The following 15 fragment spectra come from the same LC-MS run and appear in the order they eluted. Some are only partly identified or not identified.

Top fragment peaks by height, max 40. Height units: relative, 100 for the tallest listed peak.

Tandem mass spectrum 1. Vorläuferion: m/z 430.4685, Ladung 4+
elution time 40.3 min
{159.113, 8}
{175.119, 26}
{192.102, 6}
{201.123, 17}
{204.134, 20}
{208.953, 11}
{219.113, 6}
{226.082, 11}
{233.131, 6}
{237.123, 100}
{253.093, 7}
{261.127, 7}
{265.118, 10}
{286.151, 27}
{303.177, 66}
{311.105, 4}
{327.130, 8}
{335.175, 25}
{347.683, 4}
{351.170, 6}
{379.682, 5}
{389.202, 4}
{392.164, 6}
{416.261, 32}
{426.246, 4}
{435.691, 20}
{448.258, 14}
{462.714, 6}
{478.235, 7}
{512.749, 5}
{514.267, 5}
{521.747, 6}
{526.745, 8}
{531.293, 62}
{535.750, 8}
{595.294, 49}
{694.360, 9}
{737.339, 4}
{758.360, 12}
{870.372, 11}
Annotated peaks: [(175.119, "y1"), (201.123, "int(IS)"), (226.082, "b2-H2O"), (237.123, "int(TY-CO)"), (253.093, "int(HD)"), (265.118, "int(TY)"), (286.151, "y2-NH3"), (303.177, "y2"), (327.130, "b3-H2O"), (416.261, "y3"), (435.691, "b7-H2O^2"), (514.267, "y4-NH3"), (531.293, "y4"), (535.750, "b9-H2O^2"), (870.372, "b7-H2O")]
Peptide candidates:
- ENTYKHDISVDIQR as its M+1 isotope, very likely
Modifications: none
Explained intensity: 63%

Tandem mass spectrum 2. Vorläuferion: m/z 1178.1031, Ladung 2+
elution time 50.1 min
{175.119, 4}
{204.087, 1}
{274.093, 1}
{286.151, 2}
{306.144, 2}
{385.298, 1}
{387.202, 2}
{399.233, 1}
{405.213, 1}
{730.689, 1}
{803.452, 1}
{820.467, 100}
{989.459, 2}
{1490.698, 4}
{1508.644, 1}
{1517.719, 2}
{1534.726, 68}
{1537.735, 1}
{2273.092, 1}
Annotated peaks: -
Peptide candidates: no peptide assigned

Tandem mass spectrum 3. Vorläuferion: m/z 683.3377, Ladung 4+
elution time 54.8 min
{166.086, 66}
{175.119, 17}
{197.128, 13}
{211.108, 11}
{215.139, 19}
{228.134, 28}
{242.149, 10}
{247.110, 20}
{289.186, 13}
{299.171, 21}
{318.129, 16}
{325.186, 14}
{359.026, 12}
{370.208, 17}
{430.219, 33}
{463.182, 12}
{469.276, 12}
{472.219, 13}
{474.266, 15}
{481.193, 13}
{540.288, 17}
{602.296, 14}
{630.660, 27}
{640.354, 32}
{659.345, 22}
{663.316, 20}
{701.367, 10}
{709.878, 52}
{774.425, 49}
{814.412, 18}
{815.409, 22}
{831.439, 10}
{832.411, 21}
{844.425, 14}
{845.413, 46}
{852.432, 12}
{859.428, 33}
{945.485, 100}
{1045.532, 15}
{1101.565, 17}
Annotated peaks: [(175.119, "y1"), (247.110, "b2"), (318.129, "int(SET)"), (472.219, "int(PMDK)"), (481.193, "int(YSET)"), (540.288, "y9^2"), (630.660, "y16^3"), (640.354, "y5"), (701.367, "y12-NH3^2"), (709.878, "y12^2"), (831.439, "y14^2"), (852.432, "y7"), (945.485, "y16^2")]
Peptide candidates:
- VM(ox)YSETIPMDKPIEARPDSHIQR as its M+1 isotope, very likely
Modifications: oxidation on M2
Explained intensity: 37%

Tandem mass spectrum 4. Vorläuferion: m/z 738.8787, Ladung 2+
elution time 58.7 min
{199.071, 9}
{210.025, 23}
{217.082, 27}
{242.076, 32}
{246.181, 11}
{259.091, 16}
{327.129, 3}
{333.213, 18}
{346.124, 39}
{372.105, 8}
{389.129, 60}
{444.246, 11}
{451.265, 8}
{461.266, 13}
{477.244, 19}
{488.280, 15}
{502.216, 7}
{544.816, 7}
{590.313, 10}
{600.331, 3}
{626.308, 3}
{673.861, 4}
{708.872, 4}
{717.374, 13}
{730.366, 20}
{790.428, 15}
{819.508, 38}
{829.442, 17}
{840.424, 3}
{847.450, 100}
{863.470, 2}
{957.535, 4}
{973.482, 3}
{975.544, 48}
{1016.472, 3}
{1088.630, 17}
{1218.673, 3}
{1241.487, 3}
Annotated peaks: [(242.076, "b2-H2O"), (246.181, "y2"), (259.091, "int(EE)"), (333.213, "y3"), (389.129, "b3"), (444.246, "y4-NH3"), (461.266, "y4"), (488.280, "y9^2"), (502.216, "b4"), (544.816, "y10^2"), (590.313, "y5"), (600.331, "y11-H2O^2"), (673.861, "y12^2"), (730.366, "precursor-NH3^2"), (790.428, "y7"), (829.442, "y8-H2O"), (847.450, "y8"), (957.535, "y9-H2O"), (975.544, "y9"), (1088.630, "y10")]
Peptide candidates:
- (carb)-SEELKGSLEQSVK, very likely
Modifications: carbamylation on the N-terminus
Error: -2.6 ppm
Explained intensity: 67%

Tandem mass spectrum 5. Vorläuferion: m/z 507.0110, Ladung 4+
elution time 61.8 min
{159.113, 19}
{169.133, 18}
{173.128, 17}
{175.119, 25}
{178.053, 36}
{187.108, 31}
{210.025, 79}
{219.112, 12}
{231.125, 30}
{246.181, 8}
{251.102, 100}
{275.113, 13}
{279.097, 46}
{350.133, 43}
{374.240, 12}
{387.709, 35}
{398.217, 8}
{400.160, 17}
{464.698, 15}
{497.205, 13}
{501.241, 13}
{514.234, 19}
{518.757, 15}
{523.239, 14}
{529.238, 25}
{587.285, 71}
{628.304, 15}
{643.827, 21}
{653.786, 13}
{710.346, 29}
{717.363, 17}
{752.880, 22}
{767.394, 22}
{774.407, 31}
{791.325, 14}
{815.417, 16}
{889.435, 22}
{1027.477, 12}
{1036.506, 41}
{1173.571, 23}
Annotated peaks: [(159.113, "y3^2"), (246.181, "y2"), (387.709, "y7^2"), (643.827, "y11^2"), (717.363, "y12^2"), (752.880, "y13^2"), (774.407, "y7")]
Peptide candidates:
- LKDYAFVHFEDRDAAVK as its M+1 isotope, very likely
Modifications: none
Explained intensity: 15%

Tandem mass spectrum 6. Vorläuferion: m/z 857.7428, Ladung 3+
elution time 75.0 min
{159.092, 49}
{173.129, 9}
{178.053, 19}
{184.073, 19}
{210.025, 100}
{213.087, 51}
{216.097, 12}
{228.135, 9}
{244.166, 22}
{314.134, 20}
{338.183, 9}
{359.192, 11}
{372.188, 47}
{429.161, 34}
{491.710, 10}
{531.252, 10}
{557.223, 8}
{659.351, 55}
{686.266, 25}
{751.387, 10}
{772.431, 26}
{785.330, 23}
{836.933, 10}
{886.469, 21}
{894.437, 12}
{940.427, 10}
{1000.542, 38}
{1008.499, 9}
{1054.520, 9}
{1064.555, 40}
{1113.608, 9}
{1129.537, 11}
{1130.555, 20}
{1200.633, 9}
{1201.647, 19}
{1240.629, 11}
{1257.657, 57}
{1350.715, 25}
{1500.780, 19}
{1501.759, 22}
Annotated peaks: [(159.092, "W immonium"), (213.087, "b2"), (216.097, "int(NT)"), (228.135, "int(LN)"), (314.134, "b3"), (359.192, "y3"), (372.188, "int(GSLN)"), (429.161, "b4"), (557.223, "b5"), (659.351, "y6"), (686.266, "b6"), (772.431, "y7"), (785.330, "b7"), (836.933, "y16^2"), (886.469, "y8"), (1113.608, "y10"), (1129.537, "y21^2"), (1200.633, "y11"), (1240.629, "y12-NH3"), (1257.657, "y12"), (1500.780, "y14")]
Peptide candidates:
- PDTDQEVNTAGWGSLNNLGSRPDK, near certain
Modifications: none
Error: +2.7 ppm
Explained intensity: 56%
Specificity: one end was not made by the enzyme

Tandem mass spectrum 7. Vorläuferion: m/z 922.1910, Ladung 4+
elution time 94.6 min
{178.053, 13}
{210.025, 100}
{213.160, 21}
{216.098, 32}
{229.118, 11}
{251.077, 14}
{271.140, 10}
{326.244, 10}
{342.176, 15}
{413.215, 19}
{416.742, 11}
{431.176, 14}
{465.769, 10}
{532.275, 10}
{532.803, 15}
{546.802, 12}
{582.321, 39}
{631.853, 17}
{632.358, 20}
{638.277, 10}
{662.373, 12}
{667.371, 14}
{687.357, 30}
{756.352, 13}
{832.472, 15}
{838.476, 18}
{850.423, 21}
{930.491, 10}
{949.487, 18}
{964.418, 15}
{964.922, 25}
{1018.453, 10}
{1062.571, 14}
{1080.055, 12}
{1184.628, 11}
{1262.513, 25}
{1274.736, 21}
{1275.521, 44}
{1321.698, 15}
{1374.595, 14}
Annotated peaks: [(756.352, "b7"), (838.476, "y7"), (930.491, "y15^2"), (1018.453, "b9"), (1080.055, "y18^2"), (1184.628, "y10"), (1262.513, "b11"), (1321.698, "y11")]
Peptide candidates:
- IPEGPDFFDEDYTGNQYVYLHAQFPSHKLEK as its M+1 isotope, very likely
Modifications: none
Explained intensity: 15%

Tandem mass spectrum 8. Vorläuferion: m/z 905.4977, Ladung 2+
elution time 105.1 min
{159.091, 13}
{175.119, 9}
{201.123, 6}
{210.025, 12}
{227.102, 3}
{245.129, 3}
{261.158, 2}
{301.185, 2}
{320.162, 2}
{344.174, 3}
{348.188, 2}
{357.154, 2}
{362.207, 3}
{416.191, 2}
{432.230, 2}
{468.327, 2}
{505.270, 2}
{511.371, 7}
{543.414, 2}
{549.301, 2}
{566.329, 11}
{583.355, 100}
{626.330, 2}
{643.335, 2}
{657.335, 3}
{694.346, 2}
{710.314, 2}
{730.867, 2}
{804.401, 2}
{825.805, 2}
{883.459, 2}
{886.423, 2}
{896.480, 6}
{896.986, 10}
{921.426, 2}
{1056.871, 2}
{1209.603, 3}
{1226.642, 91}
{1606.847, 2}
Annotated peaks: [(159.091, "W immonium"), (175.119, "y1"), (344.174, "y2-NH3"), (432.230, "y3"), (468.327, "b4"), (566.329, "b5-NH3"), (583.355, "b5"), (896.480, "precursor-NH3^2"), (896.986, "precursor-NH3^2+i"), (1226.642, "y11")]
Peptide candidates:
- RVVLDPNGIGAWVAWR as its M+1 isotope, very likely
Modifications: none
Explained intensity: 75%

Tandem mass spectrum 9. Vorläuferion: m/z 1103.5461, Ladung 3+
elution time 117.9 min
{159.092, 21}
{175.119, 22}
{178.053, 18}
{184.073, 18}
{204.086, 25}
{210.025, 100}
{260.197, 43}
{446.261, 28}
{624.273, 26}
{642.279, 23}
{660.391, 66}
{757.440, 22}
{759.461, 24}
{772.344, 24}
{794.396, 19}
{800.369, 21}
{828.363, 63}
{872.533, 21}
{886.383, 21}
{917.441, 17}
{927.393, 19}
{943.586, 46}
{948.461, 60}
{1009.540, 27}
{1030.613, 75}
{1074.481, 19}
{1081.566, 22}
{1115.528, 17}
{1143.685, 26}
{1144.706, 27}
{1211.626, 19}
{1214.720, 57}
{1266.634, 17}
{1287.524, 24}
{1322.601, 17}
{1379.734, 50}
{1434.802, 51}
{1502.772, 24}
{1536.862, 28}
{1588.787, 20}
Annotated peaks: [(159.092, "W immonium"), (260.197, "y2"), (446.261, "y4"), (624.273, "b7-H2O"), (642.279, "b7"), (660.391, "y6"), (759.461, "y7"), (800.369, "a8"), (828.363, "b8"), (872.533, "y8"), (886.383, "b18^2"), (943.586, "y9"), (1030.613, "y10"), (1143.685, "y11"), (1211.626, "y24^2"), (1214.720, "y12"), (1434.802, "y14")]
Peptide candidates:
- TSTGGTHWGGN(deam)DDKGVEATGYALSALVTLGELK as its M+2 isotope, very likely
Modifications: deamidation on N11
Explained intensity: 50%

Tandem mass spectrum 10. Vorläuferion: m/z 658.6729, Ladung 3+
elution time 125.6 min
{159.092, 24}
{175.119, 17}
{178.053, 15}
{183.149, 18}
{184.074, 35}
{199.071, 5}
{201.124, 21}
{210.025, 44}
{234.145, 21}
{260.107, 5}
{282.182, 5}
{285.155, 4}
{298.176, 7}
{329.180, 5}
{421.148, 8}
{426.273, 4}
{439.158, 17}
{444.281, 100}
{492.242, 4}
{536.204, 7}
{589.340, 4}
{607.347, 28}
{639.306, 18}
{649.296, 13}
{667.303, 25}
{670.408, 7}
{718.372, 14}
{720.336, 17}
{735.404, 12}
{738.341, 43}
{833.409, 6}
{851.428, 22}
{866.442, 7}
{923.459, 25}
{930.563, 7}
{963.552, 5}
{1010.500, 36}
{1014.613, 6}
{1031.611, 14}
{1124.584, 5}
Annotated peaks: [(201.124, "int(IS)"), (234.145, "y2"), (260.107, "int(MQ)"), (282.182, "int(PLA)"), (298.176, "int(SPL)"), (426.273, "y4-H2O"), (439.158, "b4-H2O"), (444.281, "y4"), (536.204, "b5-H2O"), (589.340, "y5-H2O"), (607.347, "y5"), (639.306, "a6"), (649.296, "b6-H2O"), (667.303, "b6"), (718.372, "y6-NH3"), (720.336, "b7-H2O"), (735.404, "y6"), (738.341, "b7"), (833.409, "b8-H2O"), (851.428, "b8"), (866.442, "y7"), (923.459, "y8"), (1010.500, "y9")]
Peptide candidates:
- DH(ox)TSPLAIISGMQYPLSK, likely

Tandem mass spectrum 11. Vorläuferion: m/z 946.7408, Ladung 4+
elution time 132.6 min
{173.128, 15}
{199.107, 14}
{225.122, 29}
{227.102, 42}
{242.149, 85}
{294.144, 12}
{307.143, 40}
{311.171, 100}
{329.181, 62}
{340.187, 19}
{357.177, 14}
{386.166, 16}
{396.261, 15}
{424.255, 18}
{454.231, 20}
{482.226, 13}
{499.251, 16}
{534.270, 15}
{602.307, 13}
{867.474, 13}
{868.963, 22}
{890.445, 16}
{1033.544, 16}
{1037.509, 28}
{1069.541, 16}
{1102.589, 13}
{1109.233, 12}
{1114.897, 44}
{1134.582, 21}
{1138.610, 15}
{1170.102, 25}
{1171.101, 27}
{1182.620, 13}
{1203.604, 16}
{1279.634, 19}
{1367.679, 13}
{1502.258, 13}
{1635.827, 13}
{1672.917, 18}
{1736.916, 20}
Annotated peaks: [(199.107, "int(PE-CO)"), (225.122, "b2-NH3"), (227.102, "int(PE)"), (242.149, "b2"), (307.143, "y2"), (311.171, "b3-H2O"), (329.181, "b3"), (340.187, "int(IPE)"), (357.177, "int(EIN)"), (424.255, "b4-H2O"), (454.231, "int(PEIN)"), (534.270, "y4"), (890.445, "y7"), (1037.509, "y8"), (1134.582, "b10-H2O"), (1279.634, "y10"), (1635.827, "y13")]
Peptide candidates:
- LQSIPEINEQLEHLYLQVNEINKFNLENIC(cam)K as its M+1 isotope, likely
- LQSIPEIN(deam)EQLEHLYLQVNEINKFNLENIC(cam)K, long shot

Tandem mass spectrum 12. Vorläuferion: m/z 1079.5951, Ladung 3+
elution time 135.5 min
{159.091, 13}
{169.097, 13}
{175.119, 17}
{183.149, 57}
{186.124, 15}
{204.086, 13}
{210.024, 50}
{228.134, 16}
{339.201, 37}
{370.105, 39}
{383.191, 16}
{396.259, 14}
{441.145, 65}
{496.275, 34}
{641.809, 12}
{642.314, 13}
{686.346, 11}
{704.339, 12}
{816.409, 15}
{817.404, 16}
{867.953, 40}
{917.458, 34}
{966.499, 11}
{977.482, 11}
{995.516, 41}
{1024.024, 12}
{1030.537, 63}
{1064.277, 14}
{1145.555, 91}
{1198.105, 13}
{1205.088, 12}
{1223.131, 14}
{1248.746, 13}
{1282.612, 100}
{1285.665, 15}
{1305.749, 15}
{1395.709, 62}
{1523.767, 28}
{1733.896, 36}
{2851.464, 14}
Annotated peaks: [(175.119, "y1"), (228.134, "int(IN)"), (339.201, "int(PIQ)"), (383.191, "b4"), (396.259, "int(PIK(cam))"), (496.275, "b5"), (641.809, "y10^2"), (642.314, "y10^2+i"), (816.409, "y6"), (917.458, "y7"), (966.499, "y16^2"), (1030.537, "y8"), (1145.555, "y9"), (1248.746, "b11"), (1282.612, "y10"), (1305.749, "b12"), (1395.709, "y11"), (1523.767, "y12"), (1733.896, "y14")]
Peptide candidates:
- IGDPIK(cam)INLNLGPTPIQIHDLTYMFLSR, long shot

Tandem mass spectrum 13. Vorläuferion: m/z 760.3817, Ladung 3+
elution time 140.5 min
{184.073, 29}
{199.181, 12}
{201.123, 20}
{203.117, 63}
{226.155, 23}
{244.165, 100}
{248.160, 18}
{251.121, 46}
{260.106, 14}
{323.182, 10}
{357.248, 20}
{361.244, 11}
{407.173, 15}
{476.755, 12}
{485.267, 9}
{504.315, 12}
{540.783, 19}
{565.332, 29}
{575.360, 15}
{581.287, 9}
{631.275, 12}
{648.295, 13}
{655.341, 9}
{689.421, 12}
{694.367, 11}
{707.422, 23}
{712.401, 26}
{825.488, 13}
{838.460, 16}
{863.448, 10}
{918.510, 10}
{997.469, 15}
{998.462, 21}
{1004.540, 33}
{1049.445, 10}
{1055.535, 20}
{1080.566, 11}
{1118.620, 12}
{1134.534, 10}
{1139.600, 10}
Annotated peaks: [(226.155, "y2-H2O"), (244.165, "y2"), (251.121, "a2"), (357.248, "y3"), (407.173, "b3"), (504.315, "y4"), (575.360, "y5"), (863.448, "y16^2"), (1004.540, "y9"), (1049.445, "b9")]
Peptide candidates:
- FMQFSLDTGIISDNIAFLPK and a sodium ion in place of a proton (+21.982 Da), position not fixed by the fragments, toss-up

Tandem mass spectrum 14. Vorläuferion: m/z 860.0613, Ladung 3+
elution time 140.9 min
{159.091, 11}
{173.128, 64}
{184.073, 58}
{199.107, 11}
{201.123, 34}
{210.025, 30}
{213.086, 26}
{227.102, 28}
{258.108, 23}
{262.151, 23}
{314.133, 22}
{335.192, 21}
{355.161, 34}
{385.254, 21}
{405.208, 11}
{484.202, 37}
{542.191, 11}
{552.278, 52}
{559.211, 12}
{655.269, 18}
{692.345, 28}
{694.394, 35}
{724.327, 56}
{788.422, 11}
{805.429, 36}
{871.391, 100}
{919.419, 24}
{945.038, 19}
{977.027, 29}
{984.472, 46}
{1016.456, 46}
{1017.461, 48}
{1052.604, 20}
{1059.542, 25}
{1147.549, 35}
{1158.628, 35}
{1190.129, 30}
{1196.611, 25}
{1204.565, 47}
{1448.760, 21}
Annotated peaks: [(159.091, "W immonium"), (258.108, "b2"), (355.161, "int(PEQ)"), (405.208, "y3"), (484.202, "int(PEQE)"), (542.191, "b4-NH3"), (552.278, "y4"), (559.211, "b4"), (655.269, "b5-NH3"), (724.327, "y6"), (871.391, "y7"), (984.472, "y8"), (1147.549, "y9")]
Peptide candidates:
- QEWDILYPEQEYIFGDFTER, very likely
Modifications: none
Error: -3.1 ppm
Explained intensity: 35%
Specificity: one end was not made by the enzyme

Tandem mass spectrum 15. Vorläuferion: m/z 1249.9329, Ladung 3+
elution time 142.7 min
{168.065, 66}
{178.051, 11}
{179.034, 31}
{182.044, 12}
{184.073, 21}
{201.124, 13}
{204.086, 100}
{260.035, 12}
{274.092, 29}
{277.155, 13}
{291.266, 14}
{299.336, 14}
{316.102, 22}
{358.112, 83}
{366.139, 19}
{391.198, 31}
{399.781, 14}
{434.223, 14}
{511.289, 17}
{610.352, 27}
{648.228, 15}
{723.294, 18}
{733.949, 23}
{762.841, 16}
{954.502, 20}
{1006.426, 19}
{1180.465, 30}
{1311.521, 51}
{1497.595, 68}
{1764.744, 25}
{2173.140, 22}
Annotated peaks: [(277.155, "b2"), (391.198, "b3"), (434.223, "y4"), (511.289, "int(PGALTA)"), (723.294, "y6"), (1180.465, "y10"), (1311.521, "y11"), (1497.595, "y12"), (1764.744, "y15")]
Peptide candidates:
- YLNYPGALTAVVGGIYGQGSGPIWMDDLNC(cam)EGTEK as its M+2 isotope, toss-up

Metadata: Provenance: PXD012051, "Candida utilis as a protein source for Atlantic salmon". Origin (species): Salmo salar. Digestion of the proteins employed trypsin. The measurements were made on Q Exactive.